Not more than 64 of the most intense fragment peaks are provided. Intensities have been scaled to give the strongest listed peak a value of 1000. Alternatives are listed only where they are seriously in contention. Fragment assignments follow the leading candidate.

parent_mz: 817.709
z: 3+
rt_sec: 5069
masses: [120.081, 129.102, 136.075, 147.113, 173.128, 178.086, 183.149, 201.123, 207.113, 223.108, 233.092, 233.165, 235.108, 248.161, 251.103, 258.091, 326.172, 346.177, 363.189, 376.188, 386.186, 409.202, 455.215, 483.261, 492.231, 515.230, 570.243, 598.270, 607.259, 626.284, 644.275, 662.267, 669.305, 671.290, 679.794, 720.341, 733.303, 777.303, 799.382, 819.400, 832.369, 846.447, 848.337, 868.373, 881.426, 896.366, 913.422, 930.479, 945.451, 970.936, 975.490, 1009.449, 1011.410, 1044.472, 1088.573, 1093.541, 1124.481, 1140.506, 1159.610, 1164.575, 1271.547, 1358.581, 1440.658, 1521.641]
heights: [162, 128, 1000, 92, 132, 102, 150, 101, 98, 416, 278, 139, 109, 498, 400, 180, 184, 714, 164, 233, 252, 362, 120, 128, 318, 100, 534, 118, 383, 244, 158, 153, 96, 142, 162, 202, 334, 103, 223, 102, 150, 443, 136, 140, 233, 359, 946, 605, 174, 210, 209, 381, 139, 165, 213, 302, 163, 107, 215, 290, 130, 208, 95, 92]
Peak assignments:
* 120.081 = F immonium
* 129.102 = y1-18
* 136.075 = Y immonium
* 147.113 = y1
* 173.128 = int. SL-28
* 201.123 = int. SL
* 207.113 = int. AY-28
* 223.108 = a2
* 233.092 = b2-18
* 235.108 = int. AY
* 248.161 = y2
* 251.103 = b2
* 258.091 = int. PC[Carbamidomethyl]
* 326.172 = int. PLD
* 346.177 = b3-18
* 363.189 = y3
* 376.188 = int. LFD
* 386.186 = int. PC[Carbamidomethyl]K
* 409.202 = y7(2+)
* 455.215 = int. PLDE
* 492.231 = y4
* 515.230 = int. PC[Carbamidomethyl]KE
* 570.243 = int. PLDED
* 607.259 = y5
* 626.284 = b5
* 644.275 = b10(2+)
* 662.267 = int. PC[Carbamidomethyl]KEM[Oxidation]
* 671.290 = int. PLDEDT
* 679.794 = b11(2+)
* 720.341 = y6
* 733.303 = int. PC[Carbamidomethyl]KEM[Oxidation]A
* 799.382 = y7-18
* 881.426 = y15-64(2+)
* 913.422 = y15(2+)
* 930.479 = y8
* 970.936 = y16(2+)
* 1044.472 = y17(2+)
* 1093.541 = y9
* 1140.506 = b9
* 1164.575 = y10
* 1358.581 = b11
* 1440.658 = y12
* 1521.641 = b12
Putative peptide: YSLFDPC[Carbamidomethyl]KEM[Oxidation]AYIPLDEDTK
Chance of being right: 99%
Explained intensity: 76%
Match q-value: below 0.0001
Order taken from the database: Y1-S2, P6-K8

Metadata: The sample derives from Lathyrus oleraceus. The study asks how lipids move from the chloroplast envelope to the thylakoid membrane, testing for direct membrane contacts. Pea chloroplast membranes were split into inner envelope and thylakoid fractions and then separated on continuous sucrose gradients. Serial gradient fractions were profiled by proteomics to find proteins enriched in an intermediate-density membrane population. Recorded for this sample: material: chloroplast membrane fraction; extract: sucrose gradient membrane fraction, in-gel tryptic digest. The digesting enzyme was trypsin. Source instrument: Orbitrap Eclipse.